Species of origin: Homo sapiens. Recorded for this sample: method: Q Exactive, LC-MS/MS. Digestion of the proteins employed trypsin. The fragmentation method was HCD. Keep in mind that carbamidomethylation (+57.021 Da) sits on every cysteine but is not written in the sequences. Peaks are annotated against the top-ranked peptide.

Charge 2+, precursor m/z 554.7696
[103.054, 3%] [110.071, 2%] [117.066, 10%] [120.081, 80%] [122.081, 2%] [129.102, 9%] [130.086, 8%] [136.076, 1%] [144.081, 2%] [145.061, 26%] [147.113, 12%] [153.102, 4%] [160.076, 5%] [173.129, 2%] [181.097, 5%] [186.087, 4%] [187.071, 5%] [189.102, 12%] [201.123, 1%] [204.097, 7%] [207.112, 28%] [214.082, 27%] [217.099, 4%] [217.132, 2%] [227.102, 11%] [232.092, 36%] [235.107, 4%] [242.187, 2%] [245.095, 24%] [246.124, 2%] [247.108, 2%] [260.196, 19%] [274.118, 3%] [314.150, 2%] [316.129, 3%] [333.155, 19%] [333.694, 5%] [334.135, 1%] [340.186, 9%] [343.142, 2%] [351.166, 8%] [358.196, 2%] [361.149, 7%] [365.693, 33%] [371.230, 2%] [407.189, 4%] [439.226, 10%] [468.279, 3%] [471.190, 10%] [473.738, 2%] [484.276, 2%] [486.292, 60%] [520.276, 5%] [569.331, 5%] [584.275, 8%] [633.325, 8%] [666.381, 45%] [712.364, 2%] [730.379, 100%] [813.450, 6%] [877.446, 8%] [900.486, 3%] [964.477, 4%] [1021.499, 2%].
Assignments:
mz,ion
117.07,a2
120.08,Imm-F
129.10,y1-H2O
130.09,y1-NH3
145.06,b2
147.11,y1
204.10,a3
207.11,int(SF-CO)
214.08,b3-H2O
217.10,int(PM[Oxidation]-CO)
227.10,int(PE)
232.09,b3
235.11,int(SF)
242.19,y2-H2O
245.10,int(PM[Oxidation])
260.20,y2
333.69,y6-CH4SO 2+
340.19,int(PEL)
361.15,b4-H2O
365.69,y6 2+
371.23,y3-H2O
439.23,y7 2+
468.28,y4-H2O
471.19,int(PM[Oxidation]PE)
473.74,y8-H2O 2+
486.29,y4
569.33,y5-CH4SO
584.28,int(PM[Oxidation]PEL)
633.33,y5
666.38,y6-CH4SO
712.36,y6-H2O
730.38,y6
813.45,y7-CH4SO
877.45,y7
900.49,y8-CH4SO
964.48,y8
1021.50,y9
Proposed sequence: SGSFPM[Oxidation]PELK (very high, 99%)
Monoisotopic mass: 1107.5270 Da
Precursor error: -2.2 ppm
Intensity explained: 86%